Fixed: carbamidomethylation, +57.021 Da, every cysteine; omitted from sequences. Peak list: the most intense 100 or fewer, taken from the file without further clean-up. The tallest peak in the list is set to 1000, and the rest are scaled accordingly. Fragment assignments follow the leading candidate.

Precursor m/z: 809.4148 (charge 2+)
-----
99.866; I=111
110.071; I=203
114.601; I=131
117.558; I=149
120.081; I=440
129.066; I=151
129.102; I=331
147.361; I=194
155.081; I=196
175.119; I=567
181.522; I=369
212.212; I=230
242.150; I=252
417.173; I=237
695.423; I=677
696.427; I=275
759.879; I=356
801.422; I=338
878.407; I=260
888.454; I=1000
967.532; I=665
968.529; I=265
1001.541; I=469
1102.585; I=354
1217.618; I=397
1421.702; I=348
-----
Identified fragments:
ion	m/z
y(1)	175.119
y(7)	801.422
y(9)	1001.541
y(10)	1102.585
y(11)	1217.618
y(13)	1421.702
y(14)^2	759.879
b(9)	888.454
internal-PG	155.081
internal-QL	242.150
imm(F)	120.081
Top hit: VPGFDTISAANEQLR [99%]
Chemical formula: C70H112N20O24; Error: -0.5 ppm; Bond coverage: 8 of 14; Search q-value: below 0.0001; Source protein: Rhoptry neck protein 2 (RON2, B6KV60); Neutral mass: 1616.815 Da; Order taken from the database: G3-F4, I7-S8, A10-L14

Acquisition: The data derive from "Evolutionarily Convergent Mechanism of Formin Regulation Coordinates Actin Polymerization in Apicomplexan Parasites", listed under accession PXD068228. The sample is from Toxoplasma gondii ME49. Bead-bound proteins boiled in reducing buffer, partly separated on 12% Bis-Tris gel, Coomassie-stained, excised, reduced, alkylated, trypsin-digested in gel; 2 h C18 nanoLC on Orbitrap Eclipse, data-dependent HCD MS2. Sample conditions: strain: ME49; extract: in-gel tryptic digest. Digestion enzyme: trypsin. Data were collected on Orbitrap Eclipse.